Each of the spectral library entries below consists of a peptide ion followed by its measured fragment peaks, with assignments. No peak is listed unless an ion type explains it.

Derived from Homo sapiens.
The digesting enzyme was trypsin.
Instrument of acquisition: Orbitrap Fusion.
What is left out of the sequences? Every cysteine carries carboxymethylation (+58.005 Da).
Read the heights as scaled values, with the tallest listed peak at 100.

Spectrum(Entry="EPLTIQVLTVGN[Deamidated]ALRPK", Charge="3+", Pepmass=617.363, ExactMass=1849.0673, peaks=[
    (129.1019, 27, "y1-H2O"),
    (147.1127, 19, "y1"),
    (423.2264, 26, "b4-H2O"),
    (584.3886, 37, "y5"),
    (705.4229, 28, "y13²⁺"),
    (755.9520, 30, "y14²⁺"),
    (756.4363, 100, "y7"),
    (1069.6389, 38, "y10")
])
Posterior probability: 0.98